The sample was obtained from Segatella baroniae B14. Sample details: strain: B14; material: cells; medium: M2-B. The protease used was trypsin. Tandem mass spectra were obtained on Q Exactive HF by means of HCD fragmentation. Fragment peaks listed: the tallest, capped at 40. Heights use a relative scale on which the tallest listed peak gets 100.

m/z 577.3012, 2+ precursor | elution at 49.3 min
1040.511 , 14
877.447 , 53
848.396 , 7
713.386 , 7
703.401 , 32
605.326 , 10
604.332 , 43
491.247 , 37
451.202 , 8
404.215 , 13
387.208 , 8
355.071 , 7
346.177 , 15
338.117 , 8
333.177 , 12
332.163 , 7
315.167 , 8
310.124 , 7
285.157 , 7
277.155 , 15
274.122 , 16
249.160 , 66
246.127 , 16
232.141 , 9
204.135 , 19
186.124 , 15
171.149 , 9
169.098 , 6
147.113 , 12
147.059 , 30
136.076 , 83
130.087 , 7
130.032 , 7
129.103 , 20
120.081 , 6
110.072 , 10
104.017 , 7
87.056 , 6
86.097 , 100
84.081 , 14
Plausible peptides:
#1 IYC(pam)VISAEGK, probability 90%
Chemical formula: C51H84N12O16S | Theoretical neutral mass: 1152.5849 Da | Precursor mass error: +2.6 ppm | Share of listed intensity explained: 81% | Cleavages seen: 9 of 9 | From protein: Uncharacterized protein (PBR_2493, D8DZD3) | Protein positions: 27-36 | Measured neutral mass: 1152.588 Da
Identified fragments:
m/z 147.11: y1
m/z 204.14: y2
m/z 333.18: y3
m/z 404.22: y4
m/z 491.25: y5
m/z 246.13: y5++
m/z 604.33: y6
m/z 703.40: y7
m/z 877.45: y8
m/z 1040.51: y9
m/z 277.16: b2
m/z 451.20: b3
m/z 129.10: y1-H2O
m/z 130.09: y1-NH3
m/z 186.12: y2-H2O
m/z 315.17: y3-H2O
m/z 249.16: a2
m/z 274.12: internal C(pam)V
m/z 310.12: internal YC(pam)-CO
m/z 338.12: internal YC(pam)
m/z 387.21: internal C(pam)VI
m/z 84.08: immonium K-NH3
m/z 86.10: immonium L/I
m/z 136.08: immonium Y